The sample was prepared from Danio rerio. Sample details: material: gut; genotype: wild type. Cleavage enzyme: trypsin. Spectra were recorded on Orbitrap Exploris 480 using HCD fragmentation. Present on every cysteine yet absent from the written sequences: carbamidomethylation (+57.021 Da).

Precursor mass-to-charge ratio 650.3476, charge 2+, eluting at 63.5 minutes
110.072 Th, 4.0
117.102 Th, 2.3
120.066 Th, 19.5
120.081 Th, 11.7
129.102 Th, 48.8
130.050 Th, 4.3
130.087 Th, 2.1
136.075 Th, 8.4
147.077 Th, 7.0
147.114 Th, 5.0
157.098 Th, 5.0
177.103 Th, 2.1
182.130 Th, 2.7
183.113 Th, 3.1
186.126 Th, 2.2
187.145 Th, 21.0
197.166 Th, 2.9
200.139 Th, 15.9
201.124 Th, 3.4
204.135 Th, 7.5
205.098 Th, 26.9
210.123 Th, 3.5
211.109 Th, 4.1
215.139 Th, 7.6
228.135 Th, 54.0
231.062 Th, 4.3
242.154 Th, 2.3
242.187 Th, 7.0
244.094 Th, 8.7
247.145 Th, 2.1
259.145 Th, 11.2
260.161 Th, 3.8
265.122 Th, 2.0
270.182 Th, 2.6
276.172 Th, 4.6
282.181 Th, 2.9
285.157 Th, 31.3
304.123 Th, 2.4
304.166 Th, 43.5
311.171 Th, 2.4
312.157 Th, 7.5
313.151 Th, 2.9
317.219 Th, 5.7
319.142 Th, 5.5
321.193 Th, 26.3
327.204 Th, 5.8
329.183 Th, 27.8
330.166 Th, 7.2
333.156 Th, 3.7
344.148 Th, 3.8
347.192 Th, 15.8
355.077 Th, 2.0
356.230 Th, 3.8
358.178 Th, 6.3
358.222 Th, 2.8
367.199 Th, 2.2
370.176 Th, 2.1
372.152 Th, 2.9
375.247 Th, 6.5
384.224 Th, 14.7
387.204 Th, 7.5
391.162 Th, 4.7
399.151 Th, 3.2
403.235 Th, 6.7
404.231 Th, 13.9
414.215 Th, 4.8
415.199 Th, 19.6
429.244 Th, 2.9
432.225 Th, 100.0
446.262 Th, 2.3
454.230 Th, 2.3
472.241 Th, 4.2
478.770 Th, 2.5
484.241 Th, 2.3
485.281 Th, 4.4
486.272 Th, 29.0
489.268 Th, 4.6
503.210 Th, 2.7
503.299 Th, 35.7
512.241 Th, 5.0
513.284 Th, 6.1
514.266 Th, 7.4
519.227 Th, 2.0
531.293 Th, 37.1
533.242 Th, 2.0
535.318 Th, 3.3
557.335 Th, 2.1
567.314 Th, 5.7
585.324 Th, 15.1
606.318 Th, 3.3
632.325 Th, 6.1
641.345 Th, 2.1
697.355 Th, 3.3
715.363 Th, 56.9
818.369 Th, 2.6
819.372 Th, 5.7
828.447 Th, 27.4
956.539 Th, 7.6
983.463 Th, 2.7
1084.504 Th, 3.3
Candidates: {"DDLKLPEGDLGK": "confident, 99%"}
Elemental formula: C56H94N14O21 | Matched intensity: 21% | Source protein: Eukaryotic translation initiation factor 5A-2 isoform X1 (eif5a2, A0AC58GMW1) | Position in protein: 111-122
Interpreted peaks: y7 715.363, y1-H2O 129.102, y8 828.447, b5 585.324, y9 956.539, y2 204.135, b5-H2O 567.314, y3 317.219, y1 147.114, y5 489.268, b2 231.062, b4 472.241, b3 344.148, y10++ 535.318, y7-H2O 697.355, b9 983.463, y9++ 478.770, b4-H2O 454.230, y2-H2O 186.126, precursor-H2O++ 641.345, y1-NH3 130.087